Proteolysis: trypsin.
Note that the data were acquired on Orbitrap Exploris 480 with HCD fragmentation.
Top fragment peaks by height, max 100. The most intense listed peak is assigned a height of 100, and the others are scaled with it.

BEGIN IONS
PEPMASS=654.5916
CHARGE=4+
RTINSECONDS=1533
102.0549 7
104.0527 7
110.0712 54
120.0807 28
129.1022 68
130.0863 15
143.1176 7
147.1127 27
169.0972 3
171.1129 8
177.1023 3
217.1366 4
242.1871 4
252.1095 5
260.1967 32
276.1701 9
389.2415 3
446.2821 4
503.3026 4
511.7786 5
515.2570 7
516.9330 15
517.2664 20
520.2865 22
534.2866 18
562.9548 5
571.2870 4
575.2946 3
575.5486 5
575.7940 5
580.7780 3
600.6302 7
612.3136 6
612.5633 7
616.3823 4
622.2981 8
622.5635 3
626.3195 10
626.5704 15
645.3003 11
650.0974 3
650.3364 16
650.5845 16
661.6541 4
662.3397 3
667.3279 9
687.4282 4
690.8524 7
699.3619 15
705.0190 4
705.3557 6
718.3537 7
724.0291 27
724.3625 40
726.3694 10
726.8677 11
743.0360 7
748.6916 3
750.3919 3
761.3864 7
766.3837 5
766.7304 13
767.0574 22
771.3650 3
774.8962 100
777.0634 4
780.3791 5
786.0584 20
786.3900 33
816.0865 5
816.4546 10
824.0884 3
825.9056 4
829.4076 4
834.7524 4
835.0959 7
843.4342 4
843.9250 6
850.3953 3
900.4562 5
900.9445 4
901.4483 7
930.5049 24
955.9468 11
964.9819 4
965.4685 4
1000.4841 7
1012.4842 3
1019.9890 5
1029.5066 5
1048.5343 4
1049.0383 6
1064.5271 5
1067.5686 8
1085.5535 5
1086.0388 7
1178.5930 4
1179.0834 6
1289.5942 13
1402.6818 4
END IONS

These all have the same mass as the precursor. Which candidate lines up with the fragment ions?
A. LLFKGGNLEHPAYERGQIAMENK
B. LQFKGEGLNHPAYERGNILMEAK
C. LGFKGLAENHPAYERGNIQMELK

Best fit: C

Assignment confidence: very strong
Annotated peaks:
147.1127 y1 +K
260.1967 y2 +L
389.2415 y3 +E
520.2865 y4 +M
690.8524 y11++
726.3694 y12++ +A
774.8962 y13++ +P
516.9330 y13+++
843.4342 y14++ +H
900.4562 y15++ +N
600.6302 y15+++
964.9819 y16++ +E
1000.4841 y17++ +A
667.3279 y17+++
705.0190 y18+++ +L
1085.5535 y19++ +G
724.0291 y19+++
766.7304 y20+++ +K
575.2946 y20++++
834.7524 y22+++ +GF
626.3195 y22++++
171.1129 b2 +LG
446.2821 b4 +FK
503.3026 b5 +G
616.3823 b6 +L
687.4282 b7 +A
816.4546 b8 +E
930.5049 b9 +N
1067.5686 b10 +H
534.2866 b10++
1048.5343 b19++
699.3619 b19+++
743.0360 b20+++ +M
1178.5930 b21++ +E
786.0584 b21+++
129.1022 y1-H2O
130.0863 y1-NH3
242.1871 y2-H2O
766.3837 y13-NH3++
955.9468 y16-H2O++
143.1176 a2
650.0974 precursor-H2O++++
650.3364 precursor-NH3++++
169.0972 internal PA
252.1095 internal NH
276.1701 internal FK
102.0549 imm(E)
104.0527 imm(M)
110.0712 imm(H)
120.0807 imm(F)
517.2664 y13+++ isotope
575.5486 y20++++ isotope
575.7940 y20++++ 2nd isotope
626.5704 y22++++ isotope
650.5845 precursor-NH3++++ isotope
705.3557 y18+++ isotope
724.3625 y19+++ isotope
726.8677 y12++ isotope
786.3900 b21+++ isotope
1049.0383 b19++ isotope